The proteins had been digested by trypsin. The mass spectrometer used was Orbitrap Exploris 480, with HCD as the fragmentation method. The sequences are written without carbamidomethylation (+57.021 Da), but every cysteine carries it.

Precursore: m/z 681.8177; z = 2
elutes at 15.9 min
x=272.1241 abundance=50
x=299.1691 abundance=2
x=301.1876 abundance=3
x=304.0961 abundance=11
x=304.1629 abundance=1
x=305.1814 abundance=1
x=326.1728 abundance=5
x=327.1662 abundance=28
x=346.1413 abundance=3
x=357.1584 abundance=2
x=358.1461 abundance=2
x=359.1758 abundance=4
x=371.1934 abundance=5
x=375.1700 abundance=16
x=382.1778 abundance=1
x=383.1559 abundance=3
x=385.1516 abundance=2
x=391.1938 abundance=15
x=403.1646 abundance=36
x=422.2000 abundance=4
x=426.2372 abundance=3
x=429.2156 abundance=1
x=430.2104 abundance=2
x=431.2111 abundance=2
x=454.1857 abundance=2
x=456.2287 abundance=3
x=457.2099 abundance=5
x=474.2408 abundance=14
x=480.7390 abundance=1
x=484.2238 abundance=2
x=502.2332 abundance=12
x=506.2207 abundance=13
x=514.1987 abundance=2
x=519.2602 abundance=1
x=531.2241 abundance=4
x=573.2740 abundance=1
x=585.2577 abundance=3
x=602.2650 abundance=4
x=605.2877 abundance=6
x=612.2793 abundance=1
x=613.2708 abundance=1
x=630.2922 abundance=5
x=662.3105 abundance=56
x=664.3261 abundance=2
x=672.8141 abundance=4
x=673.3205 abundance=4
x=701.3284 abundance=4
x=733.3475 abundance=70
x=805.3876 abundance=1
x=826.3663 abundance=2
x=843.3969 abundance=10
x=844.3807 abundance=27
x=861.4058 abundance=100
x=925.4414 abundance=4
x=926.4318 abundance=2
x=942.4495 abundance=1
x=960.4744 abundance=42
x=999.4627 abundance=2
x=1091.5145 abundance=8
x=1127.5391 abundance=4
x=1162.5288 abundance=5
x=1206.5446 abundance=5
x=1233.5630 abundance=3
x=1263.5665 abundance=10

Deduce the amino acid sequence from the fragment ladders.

The uncharged mass of the precursor at m/z 681.8177 (2+) is 1361.621 Da.

Start at 19.018 (water plus a proton) and follow the y series from the C-terminus:
y2 304.1629: +285.1451 = a gap that may be E + R, or V + W (this step gives no order)
y3 391.1938: +87.0309 = S
y4 506.2207: +115.0269 = D
y5 605.2877: +99.0670 = V
y6 662.3105: +57.0228 = G
y7 733.3475: +71.0370 = A
y8 861.4058: +128.0583 = Q
y9 960.4744: +99.0686 = V
y10 1091.5145: +131.0401 = M
y11 1206.5446: +115.0301 = D
y12 1263.5665: +57.0219 = G
Remainder from the last y ion to MH+: 99.06 = V

Reading the b ions from the N-terminus, with a proton (1.007) as the start:
b? 272.1241: +271.1168 = a gap that may be D + R (this step gives no order)
b? 403.1646: +131.0405 = M
b? 502.2332: +99.0686 = V
b? 630.2922: +128.0590 = Q
b? 701.3284: +71.0362 = A

The steps fix VGDMVQAGVDS[gap 285.1451], where a mass stands for residues that they leave open.

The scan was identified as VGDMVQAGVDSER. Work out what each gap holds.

285.1451: ER, 285.144 by calculation
Its calculated mass is 1361.625 Da, and the precursor gives 1361.621.

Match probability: 99%
Fragment ions: y2 at 304.1629; y3 at 391.1938; y4 at 506.2207; y5 at 605.2877; y6 at 662.3105; y7 at 733.3475; y8 at 861.4058; y8²⁺ at 431.2111; y9 at 960.4744; y9²⁺ at 480.7390; y10 at 1091.5145; y11 at 1206.5446; y12 at 1263.5665; b3 at 272.1241; b4 at 403.1646; b5 at 502.2332; b6 at 630.2922; b7 at 701.3284; y8-H2O at 843.3969; y8-NH3 at 844.3807; y8-H2O²⁺ at 422.2000; b4-H2O at 385.1516; b5-H2O at 484.2238; b6-H2O at 612.2793; b6-NH3 at 613.2708; a4 at 375.1700; a5 at 474.2408; parent-H2O²⁺ at 672.8141; int VQA at 299.1691; int GDM at 304.0961; int DMV at 346.1413; int MVQ at 359.1758; int MVQA at 430.2104; parent-H2O²⁺ iso1 at 673.3205